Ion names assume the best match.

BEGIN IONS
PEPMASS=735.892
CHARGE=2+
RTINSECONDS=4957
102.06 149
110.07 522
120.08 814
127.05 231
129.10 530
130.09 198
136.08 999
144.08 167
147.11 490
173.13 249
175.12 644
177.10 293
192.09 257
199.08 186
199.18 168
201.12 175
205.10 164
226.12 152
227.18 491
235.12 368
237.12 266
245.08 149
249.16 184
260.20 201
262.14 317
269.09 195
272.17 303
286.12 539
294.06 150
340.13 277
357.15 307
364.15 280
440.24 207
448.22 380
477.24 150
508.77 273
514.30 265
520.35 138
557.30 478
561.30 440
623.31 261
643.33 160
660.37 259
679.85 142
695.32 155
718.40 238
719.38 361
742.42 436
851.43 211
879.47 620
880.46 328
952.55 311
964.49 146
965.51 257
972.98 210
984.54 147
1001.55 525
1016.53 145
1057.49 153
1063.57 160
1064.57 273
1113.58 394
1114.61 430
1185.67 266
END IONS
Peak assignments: 147.11 [y1+]; 262.14 [y2+]; 448.22 [y3+]; 561.30 [y4+]; 660.37 [y5+]; 1001.55 [y8+]; 1185.67 [y10+]; 286.12 [b2+]; 357.15 [b3+]; 129.10 [y1-H2O+]; 130.09 [y1-NH3+]; 742.42 [y6-NH3+]; 269.09 [b2-NH3+]; 340.13 [b3-NH3+]; 695.32 [b6-NH3+]; 144.08 [a1+]
Call: [+57.0215]-NNALNQVVLWDK - 55% / none of these - 45%
Neutral mass: 1469.769 Da

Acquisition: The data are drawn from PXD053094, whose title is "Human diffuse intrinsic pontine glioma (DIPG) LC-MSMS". The biological material was derived from Homo sapiens. Sample conditions: material: anti-Flag immunoprecipitate from whole-cell lysate; extract: Flag affinity pull-down, SDS-PAGE gel bands. Enzyme: trypsin. For these measurements the instrument was Q Exactive HF and fragmentation was done by HCD.